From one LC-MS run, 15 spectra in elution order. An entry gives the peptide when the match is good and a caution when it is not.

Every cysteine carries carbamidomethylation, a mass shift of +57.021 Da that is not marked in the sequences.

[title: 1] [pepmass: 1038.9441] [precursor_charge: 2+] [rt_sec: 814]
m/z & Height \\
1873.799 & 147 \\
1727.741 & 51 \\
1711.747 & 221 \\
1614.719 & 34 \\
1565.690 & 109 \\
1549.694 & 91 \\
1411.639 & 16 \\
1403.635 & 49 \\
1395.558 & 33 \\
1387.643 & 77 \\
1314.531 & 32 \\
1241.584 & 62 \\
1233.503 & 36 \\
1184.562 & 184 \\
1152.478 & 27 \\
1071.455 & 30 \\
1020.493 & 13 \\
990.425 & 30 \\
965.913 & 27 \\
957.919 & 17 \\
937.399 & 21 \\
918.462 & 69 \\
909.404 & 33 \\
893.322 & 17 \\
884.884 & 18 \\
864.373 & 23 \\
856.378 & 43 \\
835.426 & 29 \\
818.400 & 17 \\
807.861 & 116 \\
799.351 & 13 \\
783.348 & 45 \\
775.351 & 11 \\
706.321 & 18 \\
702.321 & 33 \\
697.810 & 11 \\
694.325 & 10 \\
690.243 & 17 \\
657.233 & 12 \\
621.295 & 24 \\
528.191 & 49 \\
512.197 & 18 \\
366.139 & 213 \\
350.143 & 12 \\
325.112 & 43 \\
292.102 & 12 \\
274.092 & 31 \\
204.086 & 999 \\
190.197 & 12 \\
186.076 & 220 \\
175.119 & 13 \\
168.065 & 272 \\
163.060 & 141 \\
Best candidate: no reliable match

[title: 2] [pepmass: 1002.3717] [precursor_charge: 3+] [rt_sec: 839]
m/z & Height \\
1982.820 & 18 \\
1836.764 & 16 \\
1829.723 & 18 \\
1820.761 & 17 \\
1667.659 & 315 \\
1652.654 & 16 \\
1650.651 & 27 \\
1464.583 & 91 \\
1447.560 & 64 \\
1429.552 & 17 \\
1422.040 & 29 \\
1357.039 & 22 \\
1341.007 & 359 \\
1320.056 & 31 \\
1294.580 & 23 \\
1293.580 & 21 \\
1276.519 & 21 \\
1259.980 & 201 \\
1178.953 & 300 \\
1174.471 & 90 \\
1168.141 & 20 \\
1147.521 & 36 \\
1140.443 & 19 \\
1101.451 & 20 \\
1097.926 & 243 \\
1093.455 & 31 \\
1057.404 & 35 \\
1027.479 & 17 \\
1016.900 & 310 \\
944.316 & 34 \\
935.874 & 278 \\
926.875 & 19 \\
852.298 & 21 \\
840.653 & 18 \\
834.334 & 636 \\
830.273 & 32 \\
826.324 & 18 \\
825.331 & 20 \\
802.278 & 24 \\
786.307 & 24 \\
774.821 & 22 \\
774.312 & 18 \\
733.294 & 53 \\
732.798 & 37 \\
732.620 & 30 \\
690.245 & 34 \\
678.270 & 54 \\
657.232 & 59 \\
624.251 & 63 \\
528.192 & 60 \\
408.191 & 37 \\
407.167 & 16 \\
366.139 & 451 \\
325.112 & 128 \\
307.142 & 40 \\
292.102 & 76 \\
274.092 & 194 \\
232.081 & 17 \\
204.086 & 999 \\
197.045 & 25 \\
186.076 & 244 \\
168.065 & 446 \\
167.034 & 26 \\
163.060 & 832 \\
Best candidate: DSCESNHNITCK carrying about 1541 Da of N-glycan of unsettled composition
Est. probability: 90%
Could also be: none
Annotation: oxonium HexNAc-2H2O 168.065, oxonium HexNAc-H2O 186.076, oxonium HexNAc 204.086, y2 307.142, oxonium HexHexNAc 366.139, y3 408.191, oxonium Hex2HexNAc 528.192, Y2³⁺ 624.251, Y3³⁺ 678.270, Y0²⁺ 732.798, Y0²⁺+i 733.294, Y5³⁺ 786.307, a7 802.278, b7 830.273, Y1²⁺ 834.334, Y2²⁺ 935.874, b8 944.316, Y3²⁺ 1016.900, b9 1057.404, Y4²⁺ 1097.926, b10-H2O 1140.443, Y5²⁺ 1178.953, Y0 1464.583, Y1 1667.659

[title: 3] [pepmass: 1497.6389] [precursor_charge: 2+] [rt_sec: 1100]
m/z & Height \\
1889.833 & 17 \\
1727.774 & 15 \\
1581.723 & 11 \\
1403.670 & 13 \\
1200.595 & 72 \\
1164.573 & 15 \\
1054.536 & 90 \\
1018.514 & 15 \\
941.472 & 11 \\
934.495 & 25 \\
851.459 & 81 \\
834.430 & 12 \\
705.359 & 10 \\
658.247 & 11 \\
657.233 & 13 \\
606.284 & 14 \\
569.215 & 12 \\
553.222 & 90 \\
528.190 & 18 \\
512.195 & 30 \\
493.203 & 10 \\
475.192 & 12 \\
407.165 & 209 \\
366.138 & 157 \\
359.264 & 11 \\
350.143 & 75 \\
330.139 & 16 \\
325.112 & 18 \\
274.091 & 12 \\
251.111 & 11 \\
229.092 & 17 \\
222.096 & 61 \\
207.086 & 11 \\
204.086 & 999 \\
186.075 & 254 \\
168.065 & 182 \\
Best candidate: NNTYLVK carrying about 2143 Da of N-glycan of unsettled composition
Est. probability: 90%
Could also be: none
Annotation: oxonium HexNAc-2H2O 168.065, oxonium HexNAc-H2O 186.075, oxonium HexNAc 204.086, b2 229.092, b3 330.139, y3 359.264, oxonium HexHexNAc 366.138, b4-H2O 475.192, b4 493.203, oxonium HexHexNAcFuc 512.195, oxonium Hex2HexNAc 528.190, b5 606.284, b6 705.359, Y0 851.459, Y1 1054.536, Y1+Fuc 1200.595, Y2+Fuc 1403.670, Y4 1581.723

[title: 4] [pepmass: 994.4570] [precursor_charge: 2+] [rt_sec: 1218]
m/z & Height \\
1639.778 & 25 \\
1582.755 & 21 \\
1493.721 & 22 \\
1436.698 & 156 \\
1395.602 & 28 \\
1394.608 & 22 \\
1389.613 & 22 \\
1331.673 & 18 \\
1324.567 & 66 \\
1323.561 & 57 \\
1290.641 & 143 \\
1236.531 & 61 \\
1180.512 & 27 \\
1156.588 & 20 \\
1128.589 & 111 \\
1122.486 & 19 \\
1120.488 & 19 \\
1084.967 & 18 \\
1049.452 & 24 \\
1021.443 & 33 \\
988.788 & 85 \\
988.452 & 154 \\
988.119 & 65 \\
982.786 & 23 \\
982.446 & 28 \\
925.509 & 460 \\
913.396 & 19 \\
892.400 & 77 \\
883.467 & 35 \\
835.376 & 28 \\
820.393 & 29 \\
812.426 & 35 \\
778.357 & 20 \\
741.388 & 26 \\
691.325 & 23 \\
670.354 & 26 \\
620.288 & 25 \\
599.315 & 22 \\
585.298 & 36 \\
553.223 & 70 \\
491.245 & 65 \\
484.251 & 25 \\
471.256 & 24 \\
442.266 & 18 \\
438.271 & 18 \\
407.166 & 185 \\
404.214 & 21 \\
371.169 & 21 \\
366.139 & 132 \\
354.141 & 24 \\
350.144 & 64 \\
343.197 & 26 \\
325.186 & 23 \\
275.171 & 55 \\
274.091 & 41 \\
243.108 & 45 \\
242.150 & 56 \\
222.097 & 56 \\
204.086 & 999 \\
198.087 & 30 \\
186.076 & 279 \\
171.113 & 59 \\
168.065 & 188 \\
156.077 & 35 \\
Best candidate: AVAVTLQSH + O-linked sugar of composition HexNAc3Hex1NeuAc1 (+1062.386 Da) (site open)
Est. probability: 90%
Could also be: none
Annotation: y1 156.077, oxonium HexNAc-2H2O 168.065, b2 171.113, oxonium HexNAc-H2O 186.076, oxonium HexNAc 204.086, b3 242.150, y2 243.108, oxonium NeuAc-H2O 274.091, internal TLQ-H2O 325.186, internal TLQ 343.197, y3-NH3 354.141, oxonium HexHexNAc 366.139, y3 371.169, b5 442.266, y4 484.251, y5 585.298, Y0 925.509, Y1 1128.589

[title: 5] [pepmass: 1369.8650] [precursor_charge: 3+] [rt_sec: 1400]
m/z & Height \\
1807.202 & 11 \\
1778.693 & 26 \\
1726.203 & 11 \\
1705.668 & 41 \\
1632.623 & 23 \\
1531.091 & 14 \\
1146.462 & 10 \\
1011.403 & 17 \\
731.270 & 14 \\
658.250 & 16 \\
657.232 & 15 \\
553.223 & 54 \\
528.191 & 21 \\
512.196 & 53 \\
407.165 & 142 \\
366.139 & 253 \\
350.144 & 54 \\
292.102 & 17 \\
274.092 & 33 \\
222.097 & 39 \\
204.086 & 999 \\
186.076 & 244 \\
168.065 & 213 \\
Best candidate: none found

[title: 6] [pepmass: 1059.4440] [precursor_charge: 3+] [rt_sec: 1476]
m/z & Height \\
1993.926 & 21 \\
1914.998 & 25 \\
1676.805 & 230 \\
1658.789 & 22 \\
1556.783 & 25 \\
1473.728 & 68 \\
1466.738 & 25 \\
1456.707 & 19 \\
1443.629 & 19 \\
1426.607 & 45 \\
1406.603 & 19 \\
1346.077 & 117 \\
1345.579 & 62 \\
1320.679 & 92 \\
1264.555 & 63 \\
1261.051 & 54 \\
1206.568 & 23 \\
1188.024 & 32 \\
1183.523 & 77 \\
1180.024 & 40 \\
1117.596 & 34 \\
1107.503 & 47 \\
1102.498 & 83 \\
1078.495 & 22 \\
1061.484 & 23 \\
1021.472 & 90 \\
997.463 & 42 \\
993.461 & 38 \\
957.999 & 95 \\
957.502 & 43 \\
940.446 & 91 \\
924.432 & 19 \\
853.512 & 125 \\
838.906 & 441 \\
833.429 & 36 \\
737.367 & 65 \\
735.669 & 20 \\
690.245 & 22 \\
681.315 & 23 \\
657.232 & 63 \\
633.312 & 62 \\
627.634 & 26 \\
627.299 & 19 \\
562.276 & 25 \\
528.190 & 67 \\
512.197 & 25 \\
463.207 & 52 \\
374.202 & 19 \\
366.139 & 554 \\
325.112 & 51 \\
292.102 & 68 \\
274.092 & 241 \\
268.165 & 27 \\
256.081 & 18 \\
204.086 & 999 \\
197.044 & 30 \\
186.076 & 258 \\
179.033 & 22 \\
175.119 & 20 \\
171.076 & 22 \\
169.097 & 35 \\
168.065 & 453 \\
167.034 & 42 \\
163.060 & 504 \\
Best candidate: APVVNCSIAVCQR, glycosylated (about 1703 Da of glycan, composition uncertain)
Est. probability: 90%
Could also be: none
Annotation: oxonium HexNAc-2H2O 168.065, b2 169.097, y1 175.119, oxonium HexNAc-H2O 186.076, oxonium HexNAc 204.086, b3 268.165, oxonium HexHexNAc 366.139, y3 463.207, oxonium Hex2HexNAc 528.190, y4 562.276, Y2³⁺ 627.299, Y2³⁺+i 627.634, y5 633.312, Y3³⁺ 681.315, Y0²⁺ 737.367, y7 833.429, Y1²⁺ 838.906, Y2²⁺ 940.446, y8 993.461, Y3²⁺ 1021.472, Y4²⁺ 1102.498, y9 1107.503, Y5²⁺ 1183.523, y10 1206.568, Y0 1473.728, Y1 1676.805

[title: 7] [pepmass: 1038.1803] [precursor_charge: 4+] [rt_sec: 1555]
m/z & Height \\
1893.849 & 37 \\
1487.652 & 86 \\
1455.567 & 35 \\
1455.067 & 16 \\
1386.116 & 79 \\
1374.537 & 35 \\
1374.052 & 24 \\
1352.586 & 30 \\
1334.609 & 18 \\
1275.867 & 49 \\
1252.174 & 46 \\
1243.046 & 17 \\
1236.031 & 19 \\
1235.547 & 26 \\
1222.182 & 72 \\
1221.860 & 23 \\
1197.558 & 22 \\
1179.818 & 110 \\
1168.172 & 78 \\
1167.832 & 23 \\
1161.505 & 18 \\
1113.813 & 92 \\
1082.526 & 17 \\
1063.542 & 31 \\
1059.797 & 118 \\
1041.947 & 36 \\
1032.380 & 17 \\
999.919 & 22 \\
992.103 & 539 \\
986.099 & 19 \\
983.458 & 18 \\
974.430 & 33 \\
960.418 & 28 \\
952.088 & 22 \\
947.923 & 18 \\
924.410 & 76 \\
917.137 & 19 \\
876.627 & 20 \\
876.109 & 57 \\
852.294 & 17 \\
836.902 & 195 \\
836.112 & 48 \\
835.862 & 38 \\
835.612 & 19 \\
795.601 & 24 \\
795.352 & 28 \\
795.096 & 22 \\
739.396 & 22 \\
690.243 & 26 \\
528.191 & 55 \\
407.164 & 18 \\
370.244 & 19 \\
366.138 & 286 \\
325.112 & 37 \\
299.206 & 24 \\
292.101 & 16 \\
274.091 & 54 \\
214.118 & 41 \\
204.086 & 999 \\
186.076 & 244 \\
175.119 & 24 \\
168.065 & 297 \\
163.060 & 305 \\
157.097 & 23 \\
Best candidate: NATYGHYAPGEEFHDVEDAETYKK plus an N-glycan near 1378 Da; its composition is open
Est. probability: 90%
Could also be: none
Annotation: oxonium HexNAc-2H2O 168.065, oxonium HexNAc-H2O 186.076, oxonium HexNAc 204.086, oxonium HexHexNAc 366.138, oxonium Hex2HexNAc 528.191, y6 739.396, Y2⁴⁺ 795.096, Y2⁴⁺+i 795.352, Y2⁴⁺+2i 795.601, Y3⁴⁺ 835.612, Y3⁴⁺+i 835.862, Y3⁴⁺+2i 836.112, Y0³⁺ 924.410, y17-NH3²⁺ 974.430, y8 983.458, Y1³⁺ 992.103, Y2³⁺ 1059.797, y9 1082.526, Y3³⁺ 1113.813, b11 1161.505, Y4³⁺ 1167.832, Y4³⁺+i 1168.172, y10 1197.558, Y5³⁺ 1221.860, y21²⁺ 1243.046, y11 1334.609, Y0²⁺ 1386.116, Y1²⁺ 1487.652, y16 1893.849

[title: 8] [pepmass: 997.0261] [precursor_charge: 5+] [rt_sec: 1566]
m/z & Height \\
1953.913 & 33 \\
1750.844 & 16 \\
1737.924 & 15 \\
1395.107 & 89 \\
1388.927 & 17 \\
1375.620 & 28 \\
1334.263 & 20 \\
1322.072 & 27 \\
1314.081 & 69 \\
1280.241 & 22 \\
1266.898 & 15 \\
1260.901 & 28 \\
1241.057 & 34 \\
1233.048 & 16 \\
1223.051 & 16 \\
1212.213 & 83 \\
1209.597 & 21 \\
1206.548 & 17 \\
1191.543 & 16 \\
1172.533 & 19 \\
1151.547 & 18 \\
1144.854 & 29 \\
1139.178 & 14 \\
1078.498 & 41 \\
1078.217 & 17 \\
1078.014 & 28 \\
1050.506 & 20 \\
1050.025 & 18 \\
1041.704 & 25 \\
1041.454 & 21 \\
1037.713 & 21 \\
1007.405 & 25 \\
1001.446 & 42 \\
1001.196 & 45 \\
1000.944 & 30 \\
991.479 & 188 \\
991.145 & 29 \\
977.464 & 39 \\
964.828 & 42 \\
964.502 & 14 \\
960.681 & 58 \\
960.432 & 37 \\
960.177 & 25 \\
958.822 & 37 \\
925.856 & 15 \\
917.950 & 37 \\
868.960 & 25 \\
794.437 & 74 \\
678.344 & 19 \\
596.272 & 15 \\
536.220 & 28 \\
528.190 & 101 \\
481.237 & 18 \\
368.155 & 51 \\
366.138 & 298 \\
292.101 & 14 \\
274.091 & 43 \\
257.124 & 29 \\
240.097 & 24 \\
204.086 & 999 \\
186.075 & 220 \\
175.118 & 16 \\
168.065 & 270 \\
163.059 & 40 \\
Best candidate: no peptide assigned

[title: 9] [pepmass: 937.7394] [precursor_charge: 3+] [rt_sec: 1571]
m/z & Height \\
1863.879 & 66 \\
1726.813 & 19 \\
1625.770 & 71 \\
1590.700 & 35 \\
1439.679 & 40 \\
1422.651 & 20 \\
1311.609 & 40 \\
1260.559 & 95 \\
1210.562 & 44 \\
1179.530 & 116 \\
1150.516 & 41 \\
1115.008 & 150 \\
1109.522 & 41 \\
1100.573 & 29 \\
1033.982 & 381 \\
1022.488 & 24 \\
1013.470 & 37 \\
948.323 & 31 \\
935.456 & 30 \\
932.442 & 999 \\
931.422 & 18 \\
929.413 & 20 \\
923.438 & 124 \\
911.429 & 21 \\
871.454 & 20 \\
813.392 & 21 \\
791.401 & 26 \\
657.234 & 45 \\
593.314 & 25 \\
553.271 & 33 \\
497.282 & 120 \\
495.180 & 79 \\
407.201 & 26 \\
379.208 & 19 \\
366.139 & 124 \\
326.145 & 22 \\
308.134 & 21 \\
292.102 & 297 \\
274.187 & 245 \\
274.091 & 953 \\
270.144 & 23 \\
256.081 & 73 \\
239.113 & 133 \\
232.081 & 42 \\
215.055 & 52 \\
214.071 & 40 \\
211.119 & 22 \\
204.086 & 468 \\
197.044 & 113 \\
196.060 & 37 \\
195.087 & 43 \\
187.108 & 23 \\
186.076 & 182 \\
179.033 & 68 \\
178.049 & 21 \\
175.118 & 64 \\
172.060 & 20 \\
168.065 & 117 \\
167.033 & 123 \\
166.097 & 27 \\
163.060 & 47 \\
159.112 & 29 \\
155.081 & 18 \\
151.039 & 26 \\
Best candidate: HTSVQTTSSGSGPFTDVR with O-linked sugar of composition HexNAc1Hex1NeuAc2 (+947.323 Da); the site is not settled
Est. probability: 90%
Could also be: none
Annotation: internal GP 155.081, internal SV-CO 159.112, oxonium HexNAc-2H2O 168.065, y1 175.118, oxonium HexNAc-H2O 186.076, internal SV 187.108, oxonium HexNAc 204.086, a2 211.119, b2 239.113, oxonium NeuAc-H2O 274.091, y2 274.187, oxonium NeuAc 292.102, b3-H2O 308.134, b3 326.145, oxonium HexHexNAc 366.139, b4-H2O 407.201, b5 553.271, oxonium HexHexNAcNeuAc 657.234, y7 791.401, y16²⁺ 813.392, b9-H2O 911.429, Y0²⁺ 932.442, y9 935.456, y10 1022.488, Y1²⁺ 1033.982, y11 1109.522, y12 1210.562, y13 1311.609, y14-NH3 1422.651, y14 1439.679, b16 1590.700, y16 1625.770, y17 1726.813, Y0 1863.879

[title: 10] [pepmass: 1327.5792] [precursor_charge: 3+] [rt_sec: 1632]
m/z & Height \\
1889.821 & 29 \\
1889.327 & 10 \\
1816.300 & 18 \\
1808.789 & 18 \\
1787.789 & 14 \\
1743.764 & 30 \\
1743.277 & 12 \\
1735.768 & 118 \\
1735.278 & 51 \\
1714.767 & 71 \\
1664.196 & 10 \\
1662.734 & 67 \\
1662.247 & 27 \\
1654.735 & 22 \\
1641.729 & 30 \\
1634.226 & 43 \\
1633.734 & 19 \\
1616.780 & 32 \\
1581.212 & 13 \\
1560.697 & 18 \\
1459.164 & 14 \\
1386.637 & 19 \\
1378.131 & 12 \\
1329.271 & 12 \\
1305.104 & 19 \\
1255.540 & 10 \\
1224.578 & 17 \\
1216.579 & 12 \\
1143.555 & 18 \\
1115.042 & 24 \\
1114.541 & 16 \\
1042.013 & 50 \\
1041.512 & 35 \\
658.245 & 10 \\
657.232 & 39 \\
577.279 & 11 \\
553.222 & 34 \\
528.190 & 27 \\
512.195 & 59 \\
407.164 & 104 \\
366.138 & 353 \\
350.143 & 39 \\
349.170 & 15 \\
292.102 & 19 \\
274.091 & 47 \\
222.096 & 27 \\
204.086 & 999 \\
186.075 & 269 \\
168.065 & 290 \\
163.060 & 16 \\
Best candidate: none found

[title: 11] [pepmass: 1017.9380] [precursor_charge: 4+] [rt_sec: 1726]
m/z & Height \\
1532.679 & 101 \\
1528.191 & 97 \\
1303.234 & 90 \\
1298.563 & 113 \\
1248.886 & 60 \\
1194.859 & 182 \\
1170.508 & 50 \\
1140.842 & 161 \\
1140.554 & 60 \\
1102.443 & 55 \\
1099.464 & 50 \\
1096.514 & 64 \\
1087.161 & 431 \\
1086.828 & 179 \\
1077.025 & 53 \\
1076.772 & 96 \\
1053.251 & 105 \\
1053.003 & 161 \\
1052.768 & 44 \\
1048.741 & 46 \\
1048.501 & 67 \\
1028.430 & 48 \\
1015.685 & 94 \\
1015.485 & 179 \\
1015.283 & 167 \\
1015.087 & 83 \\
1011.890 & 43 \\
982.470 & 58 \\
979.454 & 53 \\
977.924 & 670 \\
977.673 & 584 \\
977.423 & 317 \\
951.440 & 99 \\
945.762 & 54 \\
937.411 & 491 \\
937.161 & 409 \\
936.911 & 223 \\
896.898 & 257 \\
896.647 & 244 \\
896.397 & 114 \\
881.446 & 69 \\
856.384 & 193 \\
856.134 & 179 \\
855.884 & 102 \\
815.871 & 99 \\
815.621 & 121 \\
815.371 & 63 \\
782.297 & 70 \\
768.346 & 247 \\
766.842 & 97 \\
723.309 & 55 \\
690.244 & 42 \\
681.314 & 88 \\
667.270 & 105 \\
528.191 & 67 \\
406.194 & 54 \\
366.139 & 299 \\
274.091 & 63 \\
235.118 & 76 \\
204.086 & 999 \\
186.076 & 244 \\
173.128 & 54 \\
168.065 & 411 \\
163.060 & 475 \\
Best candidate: LPNN[Glycan:HexNAc2Hex5]HSTASPLGMPHGAAAFVDTCSGDK
Est. probability: 90%
Could also be: none
Share of listed intensity explained: 60%
Annotation: oxonium HexNAc-2H2O 168.065, oxonium HexNAc-H2O 186.076, oxonium HexNAc 204.086, oxonium HexHexNAc 366.139, y4 406.194, oxonium Hex2HexNAc 528.191, y6 667.270, y15²⁺ 766.842, y7 782.297, Y2⁴⁺ 815.371, Y2⁴⁺+i 815.621, Y2⁴⁺+2i 815.871, Y3⁴⁺ 855.884, Y3⁴⁺+i 856.134, Y3⁴⁺+2i 856.384, Y4⁴⁺ 896.397, Y4⁴⁺+i 896.647, Y4⁴⁺+2i 896.898, Y5⁴⁺ 936.911, Y5⁴⁺+i 937.161, Y5⁴⁺+2i 937.411, Y0³⁺ 951.440, y9 1028.430, Y2³⁺ 1086.828, Y2³⁺+i 1087.161, y10 1099.464, Y3³⁺ 1140.842, y11 1170.508, Y4³⁺ 1194.859, Y5³⁺ 1248.886, y13 1298.563, Y1²⁺ 1528.191, y15 1532.679

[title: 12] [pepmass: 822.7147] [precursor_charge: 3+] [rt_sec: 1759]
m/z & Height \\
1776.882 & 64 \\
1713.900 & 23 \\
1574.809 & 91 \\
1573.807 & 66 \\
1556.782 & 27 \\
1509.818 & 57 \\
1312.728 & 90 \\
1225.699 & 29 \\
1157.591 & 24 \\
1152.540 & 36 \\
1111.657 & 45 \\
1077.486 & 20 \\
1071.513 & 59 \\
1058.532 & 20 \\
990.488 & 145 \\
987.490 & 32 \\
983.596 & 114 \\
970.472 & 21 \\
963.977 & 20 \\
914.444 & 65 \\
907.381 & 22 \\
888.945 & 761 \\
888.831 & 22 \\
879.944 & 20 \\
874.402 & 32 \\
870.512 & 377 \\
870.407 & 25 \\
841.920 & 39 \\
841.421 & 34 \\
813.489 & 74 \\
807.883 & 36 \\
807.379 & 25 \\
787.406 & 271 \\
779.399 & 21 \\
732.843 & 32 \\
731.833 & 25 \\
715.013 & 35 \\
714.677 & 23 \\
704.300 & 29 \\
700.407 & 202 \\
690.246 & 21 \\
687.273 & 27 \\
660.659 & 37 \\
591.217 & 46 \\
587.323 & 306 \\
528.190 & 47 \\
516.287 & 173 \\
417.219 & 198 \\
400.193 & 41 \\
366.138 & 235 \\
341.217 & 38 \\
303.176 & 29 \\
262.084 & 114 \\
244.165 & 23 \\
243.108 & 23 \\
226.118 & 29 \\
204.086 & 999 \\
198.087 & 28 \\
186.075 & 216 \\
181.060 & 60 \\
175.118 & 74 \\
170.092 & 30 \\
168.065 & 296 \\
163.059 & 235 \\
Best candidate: N[Glycan:HexNAc2Hex3]M[Oxidation]SNQLGLLAVNQR
Est. probability: 90%
Could also be: none
Share of listed intensity explained: 85%
Annotation: oxonium HexNAc-2H2O 168.065, y1 175.118, oxonium HexNAc-H2O 186.075, b2-CH4SO 198.087, oxonium HexNAc 204.086, internal NQ 243.108, b2 262.084, y2 303.176, oxonium HexHexNAc 366.138, y3-NH3 400.193, y3 417.219, y4 516.287, oxonium Hex2HexNAc 528.190, y5 587.323, b5 591.217, Y2³⁺ 660.659, b6-NH3 687.273, y6 700.407, b6 704.300, Y3³⁺ 714.677, Y3³⁺+i 715.013, Y0²⁺ 787.406, y7 813.489, y8 870.512, b8 874.402, Y1²⁺ 888.945, y9 983.596, b9 987.490, Y2²⁺ 990.488, b10 1058.532, Y3²⁺ 1071.513, y10 1111.657, Y4²⁺ 1152.540, b11 1157.591, y11 1225.699, y12 1312.728, Y0 1573.807, Y0+i 1574.809, Y1 1776.882

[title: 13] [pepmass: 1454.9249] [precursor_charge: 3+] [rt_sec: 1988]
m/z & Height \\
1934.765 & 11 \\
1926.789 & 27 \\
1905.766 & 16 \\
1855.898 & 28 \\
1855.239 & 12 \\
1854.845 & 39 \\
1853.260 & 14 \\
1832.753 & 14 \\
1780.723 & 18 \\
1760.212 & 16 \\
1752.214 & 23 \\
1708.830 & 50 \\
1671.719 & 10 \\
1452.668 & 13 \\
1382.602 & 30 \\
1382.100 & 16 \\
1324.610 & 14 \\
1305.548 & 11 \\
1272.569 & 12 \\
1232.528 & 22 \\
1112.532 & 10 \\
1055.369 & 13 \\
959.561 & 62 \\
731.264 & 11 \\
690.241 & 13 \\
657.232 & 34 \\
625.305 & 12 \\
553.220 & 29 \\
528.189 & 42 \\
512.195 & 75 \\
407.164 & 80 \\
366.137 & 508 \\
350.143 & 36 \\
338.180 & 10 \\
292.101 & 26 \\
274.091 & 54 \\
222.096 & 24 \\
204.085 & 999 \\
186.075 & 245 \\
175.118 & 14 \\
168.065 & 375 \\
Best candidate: unknown

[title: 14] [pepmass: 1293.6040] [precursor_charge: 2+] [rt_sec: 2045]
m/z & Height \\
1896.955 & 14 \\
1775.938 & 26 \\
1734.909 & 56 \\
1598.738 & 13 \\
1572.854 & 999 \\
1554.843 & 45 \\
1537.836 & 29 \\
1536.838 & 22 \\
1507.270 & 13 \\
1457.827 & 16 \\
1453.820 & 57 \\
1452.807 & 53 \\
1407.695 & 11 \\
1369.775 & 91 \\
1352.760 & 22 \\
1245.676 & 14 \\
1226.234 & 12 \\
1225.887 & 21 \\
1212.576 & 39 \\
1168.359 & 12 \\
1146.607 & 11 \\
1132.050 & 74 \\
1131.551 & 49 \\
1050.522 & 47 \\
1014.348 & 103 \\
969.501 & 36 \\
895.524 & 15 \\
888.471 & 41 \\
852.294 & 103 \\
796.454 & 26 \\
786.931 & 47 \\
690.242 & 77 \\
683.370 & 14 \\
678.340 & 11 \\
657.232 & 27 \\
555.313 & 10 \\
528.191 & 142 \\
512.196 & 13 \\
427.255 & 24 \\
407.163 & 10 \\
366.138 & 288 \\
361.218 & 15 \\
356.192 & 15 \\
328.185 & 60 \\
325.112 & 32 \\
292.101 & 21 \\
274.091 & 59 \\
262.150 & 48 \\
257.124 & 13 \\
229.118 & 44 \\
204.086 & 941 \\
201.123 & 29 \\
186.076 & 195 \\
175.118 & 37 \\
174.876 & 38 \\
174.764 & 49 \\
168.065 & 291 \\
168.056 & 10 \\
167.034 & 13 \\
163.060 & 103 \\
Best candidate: DLVVQQLVNVSR with an N-glycan of about 1216 Da, composition not settled
Est. probability: 90%
Could also be: none
Annotation: oxonium HexNAc-2H2O 168.065, y1 175.118, oxonium HexNAc-H2O 186.076, a2 201.123, oxonium HexNAc 204.086, b2 229.118, internal QQ 257.124, y2 262.150, b3 328.185, internal VQQ 356.192, y3 361.218, oxonium HexHexNAc 366.138, b4 427.255, oxonium Hex2HexNAc 528.191, b5 555.313, b6 683.370, Y1²⁺ 786.931, b7 796.454, Y2²⁺ 888.471, b8 895.524, Y3²⁺ 969.501, Y4²⁺ 1050.522, Y5²⁺ 1131.551, Y5²⁺+i 1132.050, Y0 1369.775, Y1 1572.854, Y2 1775.938

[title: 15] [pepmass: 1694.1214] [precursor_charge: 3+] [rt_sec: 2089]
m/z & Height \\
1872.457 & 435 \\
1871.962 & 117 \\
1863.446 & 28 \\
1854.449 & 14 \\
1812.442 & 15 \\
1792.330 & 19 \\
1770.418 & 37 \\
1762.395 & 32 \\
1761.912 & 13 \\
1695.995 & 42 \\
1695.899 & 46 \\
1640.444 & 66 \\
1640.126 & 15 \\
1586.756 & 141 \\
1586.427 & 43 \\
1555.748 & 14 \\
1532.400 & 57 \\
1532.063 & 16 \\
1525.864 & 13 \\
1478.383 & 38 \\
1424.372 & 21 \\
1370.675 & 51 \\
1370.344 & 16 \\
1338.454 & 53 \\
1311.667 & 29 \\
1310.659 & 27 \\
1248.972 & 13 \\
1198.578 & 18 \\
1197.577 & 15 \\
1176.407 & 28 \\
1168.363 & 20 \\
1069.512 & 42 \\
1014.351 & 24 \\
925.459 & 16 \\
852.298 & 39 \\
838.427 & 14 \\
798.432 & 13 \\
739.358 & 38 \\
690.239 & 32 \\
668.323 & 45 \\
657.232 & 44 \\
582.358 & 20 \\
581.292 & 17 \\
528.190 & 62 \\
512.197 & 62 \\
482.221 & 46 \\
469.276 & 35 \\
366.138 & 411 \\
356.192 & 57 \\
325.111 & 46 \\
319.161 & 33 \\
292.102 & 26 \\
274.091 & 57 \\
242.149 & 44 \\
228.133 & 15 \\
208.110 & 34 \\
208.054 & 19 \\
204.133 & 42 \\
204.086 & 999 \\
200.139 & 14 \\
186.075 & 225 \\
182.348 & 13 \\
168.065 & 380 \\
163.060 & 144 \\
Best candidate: IQNILSEKPTVTTVYANNGSVLQGSSVASVYDGK plus an N-glycan near 1541 Da; its composition is open
Est. probability: 90%
Could also be: none
Annotation: oxonium HexNAc-2H2O 168.065, oxonium HexNAc-H2O 186.075, internal NI-CO 200.139, oxonium HexNAc 204.086, y2 204.133, internal NI 228.133, b2 242.149, y3 319.161, b3 356.192, oxonium HexHexNAc 366.138, b4 469.276, y4 482.221, oxonium Hex2HexNAc 528.190, y5 581.292, b5 582.358, y6 668.323, y7 739.358, b7 798.432, y8 838.427, y9 925.459, y11 1069.512, y12 1197.577, y12+i 1198.578, y13 1310.659, y13+i 1311.667, Y0²⁺ 1770.418, Y1²⁺ 1871.962, Y1²⁺+i 1872.457

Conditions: The enzyme used for digestion was trypsin. Acquired with HCD fragmentation.